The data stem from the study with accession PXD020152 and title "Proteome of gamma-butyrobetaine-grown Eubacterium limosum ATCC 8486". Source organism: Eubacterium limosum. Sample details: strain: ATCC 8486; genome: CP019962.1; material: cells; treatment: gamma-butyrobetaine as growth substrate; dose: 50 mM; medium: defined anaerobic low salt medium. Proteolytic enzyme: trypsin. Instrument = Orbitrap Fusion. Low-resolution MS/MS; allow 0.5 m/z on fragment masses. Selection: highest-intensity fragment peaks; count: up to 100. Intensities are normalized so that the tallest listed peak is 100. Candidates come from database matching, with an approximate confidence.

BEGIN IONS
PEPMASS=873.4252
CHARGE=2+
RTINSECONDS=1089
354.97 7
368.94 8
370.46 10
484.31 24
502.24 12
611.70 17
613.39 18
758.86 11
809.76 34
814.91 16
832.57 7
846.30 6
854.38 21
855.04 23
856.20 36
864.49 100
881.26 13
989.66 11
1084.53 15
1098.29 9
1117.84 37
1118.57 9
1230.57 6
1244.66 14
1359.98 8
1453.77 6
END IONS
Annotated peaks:
- 502.24: y4+
- 989.66: y8+
- 1117.84: y9+
- 1230.57: y10+
- 1359.98: y11+
- 1244.66: b10+
- 484.31: y4-H2O+
- 613.39: y5-NH3+
- 370.46: b3-NH3+
- 1453.77: b12-NH3+
- 864.49: precursor-H2O++
Possible peptides:
* EQEEIKTEEKPEEK (prob. 90%)
Modifications: none
Elemental formula: C73H120N18O31
Calculated mass: 1744.8367 Da
Precursor error: -0.5 ppm
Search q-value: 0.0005
Order not fixed by the main ion series: E1-E3, T7-K10, P11-K14